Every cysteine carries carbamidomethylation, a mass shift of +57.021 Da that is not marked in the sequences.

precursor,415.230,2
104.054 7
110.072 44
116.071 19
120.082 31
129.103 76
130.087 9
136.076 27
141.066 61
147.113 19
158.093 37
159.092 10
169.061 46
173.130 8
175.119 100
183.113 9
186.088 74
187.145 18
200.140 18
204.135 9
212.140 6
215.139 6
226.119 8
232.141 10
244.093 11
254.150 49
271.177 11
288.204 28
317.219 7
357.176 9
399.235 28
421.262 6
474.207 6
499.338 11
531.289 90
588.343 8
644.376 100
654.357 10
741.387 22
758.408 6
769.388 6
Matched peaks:
  175.119 y1
  644.376 y5
  531.289 y4
  186.088 b2
  169.061 b2-17
  158.093 a2
  399.235 y3-17
  288.204 y2
  741.387 y6-17
  271.177 a3
  244.093 int(DQ)
  357.176 int(LDQ)
Suggested sequence: ANLDQIR, 99%
Modified residues: none
Monoisotopic mass: 828.4454 Da
Species: Neurospora crassa
Neutral mass: 828.445 Da

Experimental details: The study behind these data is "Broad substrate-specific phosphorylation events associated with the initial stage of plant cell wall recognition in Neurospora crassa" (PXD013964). Taxon: Neurospora crassa. Sample conditions: strain: FGSC 2489; genotype: wild type; medium: Vogel's salts, pre-grown on 2% sucrose; treatment: D-galacturonic acid + L-rhamnose; dose: 1 mM each; time: 2 minute. Proteins were cut into peptides with trypsin. The measurements were made on Q Exactive.